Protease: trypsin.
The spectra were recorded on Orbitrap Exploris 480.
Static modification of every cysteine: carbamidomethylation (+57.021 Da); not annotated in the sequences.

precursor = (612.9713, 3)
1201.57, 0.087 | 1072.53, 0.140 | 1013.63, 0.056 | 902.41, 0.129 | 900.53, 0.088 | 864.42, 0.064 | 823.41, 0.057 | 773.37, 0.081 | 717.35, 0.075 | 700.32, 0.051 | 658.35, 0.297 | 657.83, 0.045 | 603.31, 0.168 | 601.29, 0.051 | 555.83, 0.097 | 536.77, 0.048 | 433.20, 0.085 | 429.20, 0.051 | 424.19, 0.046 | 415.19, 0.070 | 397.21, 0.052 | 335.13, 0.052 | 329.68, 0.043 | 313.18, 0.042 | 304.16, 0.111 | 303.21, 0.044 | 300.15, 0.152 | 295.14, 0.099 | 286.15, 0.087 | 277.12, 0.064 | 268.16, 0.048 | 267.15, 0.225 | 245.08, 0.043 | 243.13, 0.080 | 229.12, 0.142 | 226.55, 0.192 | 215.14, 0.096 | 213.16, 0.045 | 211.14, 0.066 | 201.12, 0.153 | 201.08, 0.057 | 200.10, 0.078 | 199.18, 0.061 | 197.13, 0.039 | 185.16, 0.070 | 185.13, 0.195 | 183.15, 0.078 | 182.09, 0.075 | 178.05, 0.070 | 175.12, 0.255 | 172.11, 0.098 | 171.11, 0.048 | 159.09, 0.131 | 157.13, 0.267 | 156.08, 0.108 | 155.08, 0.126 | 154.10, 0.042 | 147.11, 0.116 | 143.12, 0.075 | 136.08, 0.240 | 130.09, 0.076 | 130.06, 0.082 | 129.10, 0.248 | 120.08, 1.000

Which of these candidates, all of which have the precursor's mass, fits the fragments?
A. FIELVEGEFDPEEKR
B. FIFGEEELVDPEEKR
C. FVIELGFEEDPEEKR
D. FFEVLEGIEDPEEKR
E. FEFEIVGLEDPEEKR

FFEVLEGIEDPEEKR, choice D.

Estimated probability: 99%
Ion assignments: 120.08 [imm. F], 175.12 [y1], 267.15 [a2], 295.14 [b2], 300.15 [internal-LEG], 303.21 [y2], 329.68 [y5++], 424.19 [b3], 429.20 [internal-EGIE], 536.77 [y9++], 601.29 [y10++], 657.83 [y11++], 658.35 [y5], 773.37 [y6], 902.41 [y7], 1072.53 [y9], 1201.57 [y10]